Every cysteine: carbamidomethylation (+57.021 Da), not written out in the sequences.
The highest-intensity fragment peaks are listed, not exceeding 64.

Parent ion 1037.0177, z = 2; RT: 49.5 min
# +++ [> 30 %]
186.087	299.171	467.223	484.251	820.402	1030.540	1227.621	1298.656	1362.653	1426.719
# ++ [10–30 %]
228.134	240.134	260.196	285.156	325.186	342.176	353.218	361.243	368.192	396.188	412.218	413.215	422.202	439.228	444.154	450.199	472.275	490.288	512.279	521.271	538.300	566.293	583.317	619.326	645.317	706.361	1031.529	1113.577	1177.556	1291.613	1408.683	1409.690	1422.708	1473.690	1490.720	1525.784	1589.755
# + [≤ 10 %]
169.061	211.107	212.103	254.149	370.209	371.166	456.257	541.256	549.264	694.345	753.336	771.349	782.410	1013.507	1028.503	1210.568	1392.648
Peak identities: y2 +LK at 260.196; y3 +T at 361.243; y4 +E at 490.288; y5 +E at 619.326; y6 +S at 706.361; y7 +N at 820.402; y9 +PL at 1030.540; y11 +NM[Oxidation] at 1291.613; y12 +A at 1362.653; y13 +Q at 1490.720; b2 +AN at 186.087; b3 +L at 299.171; b4 +N at 413.215; b5 +A at 484.251; b6 +V at 583.317; b8 +QA at 782.410; y4-H2O at 472.275; y9-NH3 at 1013.507; y10-CH4SO at 1113.577; y11-CH4SO at 1227.621; y12-CH4SO at 1298.656; y13-CH4SO at 1426.719; y13-NH3 at 1473.690; y14-CH4SO at 1525.784; b2-NH3 at 169.061; b4-NH3 at 396.188; b5-NH3 at 467.223; b6-NH3 at 566.293; b7-NH3 at 694.345; a5 at 456.257; parent-NH3^2 at 1028.503; int. NL at 228.134; int. NAV at 285.156; int. PLN at 325.186; int. NLN at 342.176; int. AVQA at 370.209; int. PLNS at 412.218
Leading candidate: ANLNAVQANM[Oxidation]PLNSEETLK
Est. probability: 0.99
Mods: oxidation on M10 | Protein: Serine/threonine-protein kinase 31 (STK31, Q9BXU1) | Protein positions: 815-833 | Organism: Homo sapiens | Order taken from the database: A1-N2, N9-M10, P11-L12, L18-K19

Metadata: The origin of the sample is Homo sapiens. For digestion, trypsin was used. The peptide ions were fragmented by HCD.